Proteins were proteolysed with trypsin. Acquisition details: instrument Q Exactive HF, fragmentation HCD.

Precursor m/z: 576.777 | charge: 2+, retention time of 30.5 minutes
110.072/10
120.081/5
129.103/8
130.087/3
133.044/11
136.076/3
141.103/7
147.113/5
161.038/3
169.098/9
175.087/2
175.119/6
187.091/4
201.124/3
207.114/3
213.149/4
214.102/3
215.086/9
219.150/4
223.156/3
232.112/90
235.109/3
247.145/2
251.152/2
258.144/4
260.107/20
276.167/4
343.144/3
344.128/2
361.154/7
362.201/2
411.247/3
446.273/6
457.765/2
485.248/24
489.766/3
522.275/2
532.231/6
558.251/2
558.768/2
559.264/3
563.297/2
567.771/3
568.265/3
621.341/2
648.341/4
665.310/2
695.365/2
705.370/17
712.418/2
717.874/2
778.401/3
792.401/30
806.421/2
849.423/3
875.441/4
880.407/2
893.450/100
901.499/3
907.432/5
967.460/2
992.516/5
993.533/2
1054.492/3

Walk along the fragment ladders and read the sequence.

Taking the precursor at m/z 576.777 with its charge of 2+, we get a neutral mass of 1151.539 Da.

y ladder (C-terminus first), start = water + proton (19.018):
y1 175.119: +156.101 = R
y2 276.167: +101.048 = T
y4 446.273: +170.106 = possibly A + V, or G + L/I
y? 648.341: +202.068 = possibly A + M, or D + S
y? 705.370: +57.029 = G
y? 792.401: +87.031 = S
y? 893.450: +101.049 = T
y? 992.516: +99.066 = V
From the end of the y ladder to the whole peptide (MH+): 160.03 = C(+57.02)

b ladder, read from the N-terminal end, beginning with a proton (1.007):
b2 260.107: +259.100 = possibly C(+57.02) + V, or M + Q
b3 361.154: +101.047 = T

Result: C[Carbamidomethyl]VTSG[202.068][170.106]TR, incomplete where a mass is shown.

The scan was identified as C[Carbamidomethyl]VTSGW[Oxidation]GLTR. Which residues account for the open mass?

202.068 = W[Oxidation] (calculated 202.074)
170.106 = GL (calculated 170.106)
Peptide mass: 1151.539 Da (calculated).

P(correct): 90%
Identified fragments:
ion	m/z
y8	893.45
a2	232.11
y7	792.40
b2	260.11
y6	705.37
a1	133.04
b3	361.15
y4	446.27
y1	175.12
y9	992.52
y2	276.17
y8-H2O	875.44
y5	648.34
precursor-H2O++	567.77
b3-H2O	343.14
precursor-NH3++	568.27
int VT	201.12